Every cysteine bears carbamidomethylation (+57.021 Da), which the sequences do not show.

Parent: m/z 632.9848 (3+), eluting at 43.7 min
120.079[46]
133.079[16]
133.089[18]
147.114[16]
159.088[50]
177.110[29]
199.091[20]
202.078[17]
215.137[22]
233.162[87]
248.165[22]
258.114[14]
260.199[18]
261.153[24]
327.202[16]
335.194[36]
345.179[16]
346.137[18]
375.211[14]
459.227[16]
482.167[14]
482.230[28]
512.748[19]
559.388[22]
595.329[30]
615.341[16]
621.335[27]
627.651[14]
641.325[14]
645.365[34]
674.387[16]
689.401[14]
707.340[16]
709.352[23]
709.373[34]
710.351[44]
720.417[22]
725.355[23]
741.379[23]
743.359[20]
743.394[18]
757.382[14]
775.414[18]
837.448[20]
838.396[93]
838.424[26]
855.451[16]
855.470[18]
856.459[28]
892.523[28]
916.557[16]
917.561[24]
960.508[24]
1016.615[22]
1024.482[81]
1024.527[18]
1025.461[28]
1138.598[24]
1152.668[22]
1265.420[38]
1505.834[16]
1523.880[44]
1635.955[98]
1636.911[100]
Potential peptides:
* NSGSLSLTLWENLM[+15.9949]STK	99%
Calculated monoisotopic mass: 1895.9299 Da
Backbone bonds with an ion: 10 of 16
Protein: Protein LEG1 homolog (Leg1, Q8C6C9)
Precursor neutral mass: 1895.933 Da
Residues whose order the peaks leave open: N1-S2, G3-S4, S6-L9, N12-L13
Fragment matches:
120.079[46] <none>
133.079[16] <none>
133.089[18] <none>
147.114[16] <y1>
159.088[50] <none>
177.110[29] <none>
199.091[20] <none>
202.078[17] <b2>
215.137[22] <none>
233.162[87] <none>
248.165[22] <y2>
258.114[14] <none>
260.199[18] <none>
261.153[24] <none>
327.202[16] <none>
335.194[36] <y3>
345.179[16] <int SGSL>
346.137[18] <b4>
375.211[14] <none>
459.227[16] <b5>
482.167[14] <none>
482.230[28] <y4>
512.748[19] <y8²⁺>
559.388[22] <none>
595.329[30] <none>
615.341[16] <none>
621.335[27] <none>
627.651[14] <none>
641.325[14] <b7-H2O>
645.365[34] <none>
674.387[16] <none>
689.401[14] <none>
707.340[16] <none>
709.352[23] <y6>
709.373[34] <none>
710.351[44] <none>
720.417[22] <none>
725.355[23] <none>
741.379[23] <none>
743.359[20] <b8-NH3>
743.394[18] <none>
757.382[14] <none>
775.414[18] <none>
837.448[20] <none>
838.396[93] <y7>
838.424[26] <none>
855.451[16] <b9-H2O>
855.470[18] <none>
856.459[28] <b9-NH3>
892.523[28] <none>
916.557[16] <none>
917.561[24] <none>
960.508[24] <none>
1016.615[22] <none>
1024.482[81] <y8>
1024.527[18] <none>
1025.461[28] <none>
1138.598[24] <none>
1152.668[22] <none>
1265.420[38] <none>
1505.834[16] <none>
1523.880[44] <none>
1635.955[98] <none>
1636.911[100] <none>

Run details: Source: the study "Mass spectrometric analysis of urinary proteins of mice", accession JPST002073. Sampled organism(s): Mus musculus. The peptides result from digestion with trypsin. Instrument: TripleTOF 5600.